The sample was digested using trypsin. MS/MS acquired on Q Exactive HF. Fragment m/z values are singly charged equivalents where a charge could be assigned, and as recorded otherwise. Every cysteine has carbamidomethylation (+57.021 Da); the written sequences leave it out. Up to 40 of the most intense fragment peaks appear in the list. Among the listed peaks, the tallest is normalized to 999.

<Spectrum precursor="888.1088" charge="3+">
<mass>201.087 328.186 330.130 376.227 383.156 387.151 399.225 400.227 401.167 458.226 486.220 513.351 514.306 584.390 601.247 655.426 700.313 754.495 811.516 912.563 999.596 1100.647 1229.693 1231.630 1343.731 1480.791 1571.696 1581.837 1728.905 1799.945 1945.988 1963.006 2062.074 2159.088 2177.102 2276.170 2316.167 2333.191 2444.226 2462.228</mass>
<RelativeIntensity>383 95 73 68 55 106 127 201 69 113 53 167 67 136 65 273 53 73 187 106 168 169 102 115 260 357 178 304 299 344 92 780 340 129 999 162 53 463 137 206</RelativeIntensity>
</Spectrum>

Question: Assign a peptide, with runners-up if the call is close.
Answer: AEEGVDVYAFTHNETSTGVAAPIKR
Confidence: firm, 99%

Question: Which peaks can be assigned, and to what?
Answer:
201.087 → b2
330.130 → b3
387.151 → b4
401.167 → int. EGVD
458.226 → a5
486.220 → b5
513.351 → y4
584.390 → y5
601.247 → b6
655.426 → y6
700.313 → b7
754.495 → y7
811.516 → y8
912.563 → y9
999.596 → y10
1100.647 → y11
1229.693 → y12
1231.630 → y23++
1343.731 → y13
1480.791 → y14
1581.837 → y15
1728.905 → y16
1799.945 → y17
1945.988 → y18-NH3
1963.006 → y18
2062.074 → y19
2159.088 → y20-H2O
2177.102 → y20
2276.170 → y21
2316.167 → y22-NH3
2333.191 → y22
2444.226 → y23-H2O
2462.228 → y23

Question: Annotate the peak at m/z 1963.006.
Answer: m/z 1963.006 = y18; the last 18 residues (YAFTHNETSTGVAAPIKR), charge 1+.